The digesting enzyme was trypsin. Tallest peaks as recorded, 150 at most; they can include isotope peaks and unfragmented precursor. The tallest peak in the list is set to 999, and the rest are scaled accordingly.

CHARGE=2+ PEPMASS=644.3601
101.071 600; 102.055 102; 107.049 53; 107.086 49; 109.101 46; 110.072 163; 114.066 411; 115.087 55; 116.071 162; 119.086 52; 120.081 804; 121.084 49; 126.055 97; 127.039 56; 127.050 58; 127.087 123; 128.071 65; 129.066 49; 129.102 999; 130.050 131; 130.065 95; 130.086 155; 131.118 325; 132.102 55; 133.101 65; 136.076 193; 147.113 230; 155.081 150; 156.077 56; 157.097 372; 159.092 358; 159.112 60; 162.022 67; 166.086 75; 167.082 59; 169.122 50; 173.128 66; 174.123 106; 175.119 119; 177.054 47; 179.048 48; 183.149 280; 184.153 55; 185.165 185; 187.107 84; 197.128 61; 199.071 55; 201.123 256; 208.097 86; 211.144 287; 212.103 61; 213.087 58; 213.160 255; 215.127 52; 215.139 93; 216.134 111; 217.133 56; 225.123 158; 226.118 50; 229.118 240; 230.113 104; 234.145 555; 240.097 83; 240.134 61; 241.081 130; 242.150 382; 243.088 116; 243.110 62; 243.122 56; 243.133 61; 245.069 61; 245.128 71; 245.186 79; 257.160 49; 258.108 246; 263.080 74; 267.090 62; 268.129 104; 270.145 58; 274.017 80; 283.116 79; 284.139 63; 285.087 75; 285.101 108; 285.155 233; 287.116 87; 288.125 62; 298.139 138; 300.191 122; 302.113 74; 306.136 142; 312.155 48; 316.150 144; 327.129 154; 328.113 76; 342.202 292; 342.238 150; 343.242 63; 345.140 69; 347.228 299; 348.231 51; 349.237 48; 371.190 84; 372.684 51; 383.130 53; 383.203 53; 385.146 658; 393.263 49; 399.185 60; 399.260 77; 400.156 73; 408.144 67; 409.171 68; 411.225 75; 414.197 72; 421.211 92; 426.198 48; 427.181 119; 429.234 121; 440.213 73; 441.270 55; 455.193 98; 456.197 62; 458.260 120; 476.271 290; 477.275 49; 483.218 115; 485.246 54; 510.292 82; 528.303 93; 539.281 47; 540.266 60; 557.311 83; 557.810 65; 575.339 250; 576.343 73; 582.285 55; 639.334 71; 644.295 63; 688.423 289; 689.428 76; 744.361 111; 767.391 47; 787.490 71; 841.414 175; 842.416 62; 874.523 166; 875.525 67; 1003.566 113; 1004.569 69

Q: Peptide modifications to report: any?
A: Yes, the following: carbamylation on the N-terminus.

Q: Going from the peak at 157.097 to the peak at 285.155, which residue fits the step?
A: A residue mass of 128.059, that of glutamine (Q), matches the observed gap of 128.058.

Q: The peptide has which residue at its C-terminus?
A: K = lysine.

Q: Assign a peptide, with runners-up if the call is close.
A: (carb)-LQESVIVEISK
Confidence: good, 90%

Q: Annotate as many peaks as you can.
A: 129.102 [a1], 101.071 [Q immonium], 234.145 [y2], 157.097 [b1], 347.228 [y3], 342.202 [internal IVE], 476.271 [y4], 688.423 [y6], 575.339 [y5], 285.155 [b2], 147.113 [y1], 874.523 [y8], 130.086 [y1-17], 327.129 [internal QES-18], 316.150 [internal ESV], 298.139 [internal ESV-18], 300.191 [internal SVI], 429.234 [internal ESVI], 458.260 [y4-18], 483.218 [b4-18], 1003.566 [y9], 216.134 [y2-18], 268.129 [b2-17], 102.055 [E immonium], 557.311 [y10-18^2], 399.260 [internal SVIV], 689.428 [y6+i], 576.343 [y5+i], 414.197 [b3], 787.490 [y7], 1004.569 [y9+i], 345.140 [internal QES], 875.525 [y8+i], 557.810 [y10-18^2+i], 582.285 [b5-18], 441.270 [internal VIVE], 348.231 [y3+i], 477.275 [y4+i], 257.160 [a2]

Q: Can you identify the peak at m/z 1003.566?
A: mz=1003.566; ion=y9; description=the last 9 residues (ESVIVEISK), charge 1+

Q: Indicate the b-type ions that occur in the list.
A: b1, b2 and b3.

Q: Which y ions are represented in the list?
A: y1, y2, y3, y4, y5, y6, y7, y8 and y9.